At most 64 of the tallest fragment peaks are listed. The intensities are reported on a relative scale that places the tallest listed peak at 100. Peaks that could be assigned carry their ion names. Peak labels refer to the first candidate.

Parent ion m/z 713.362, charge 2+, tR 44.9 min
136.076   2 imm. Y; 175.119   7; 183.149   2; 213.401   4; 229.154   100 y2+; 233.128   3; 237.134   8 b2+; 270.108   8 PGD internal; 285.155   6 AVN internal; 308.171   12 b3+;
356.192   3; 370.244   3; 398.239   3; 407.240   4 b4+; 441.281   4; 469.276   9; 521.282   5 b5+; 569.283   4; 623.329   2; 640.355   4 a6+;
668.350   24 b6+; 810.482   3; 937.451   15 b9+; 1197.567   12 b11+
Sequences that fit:
1) VHAVNFPGDPYPI 0.99
Modified residues: none
Chemical formula: C68H96N16O18
Monoisotopic mass: 1424.7089 Da
Share of listed intensity explained: 81%
Cleavage: one end was not made by the enzyme
Order not fixed by the main ion series: V1-H2, P7-D9, P10-Y11, P12-I13

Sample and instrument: Digestion of the proteins employed trypsin. Note that the instrument was Q Exactive HF.